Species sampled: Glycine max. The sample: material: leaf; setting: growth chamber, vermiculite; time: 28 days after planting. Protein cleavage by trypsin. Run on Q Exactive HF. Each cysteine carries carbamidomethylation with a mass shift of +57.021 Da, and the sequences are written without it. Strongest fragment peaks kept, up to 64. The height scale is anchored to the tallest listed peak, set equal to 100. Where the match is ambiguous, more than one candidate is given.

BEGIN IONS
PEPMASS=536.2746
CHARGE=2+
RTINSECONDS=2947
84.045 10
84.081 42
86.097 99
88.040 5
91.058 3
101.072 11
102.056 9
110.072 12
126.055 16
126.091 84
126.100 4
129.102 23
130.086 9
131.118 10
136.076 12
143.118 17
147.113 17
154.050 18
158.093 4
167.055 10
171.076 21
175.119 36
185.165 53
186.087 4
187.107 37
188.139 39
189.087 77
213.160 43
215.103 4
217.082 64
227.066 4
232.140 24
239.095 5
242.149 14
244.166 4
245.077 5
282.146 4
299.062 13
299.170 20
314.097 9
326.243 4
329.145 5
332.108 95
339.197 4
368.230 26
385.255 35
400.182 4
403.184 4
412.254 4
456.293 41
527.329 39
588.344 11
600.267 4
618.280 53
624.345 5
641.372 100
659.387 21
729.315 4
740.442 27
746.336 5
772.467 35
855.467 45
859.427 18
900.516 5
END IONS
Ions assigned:
175.119,y1 +R
385.255,y3 +PI
456.293,y4 +A
527.329,y5 +A
641.372,y6 +N
740.442,y7 +V
855.467,y8 +D
217.082,b2 +SE
332.108,b3 +D
158.093,y1-NH3
368.230,y3-NH3
624.345,y6-NH3
314.097,b3-H2O
189.087,a2
186.087,internal NA
187.107,internal DV-CO
215.103,internal DV
227.066,internal ED-H2O
245.077,internal ED
329.145,internal DVN
400.182,internal DVNA
84.045,imm. E-H2O
86.097,imm. L/I
88.040,imm. D
102.056,imm. E
First choice: SEDVNAAPIR
Match confidence: 0.99
Mods: none
Formula: C44H74N14O17
Bonds covered: 7 of 9
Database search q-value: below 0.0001
Source protein: Nudix hydrolase domain-containing protein (GLYMA_13G072500, A0A0R0GRC9)
Taxon: Glycine max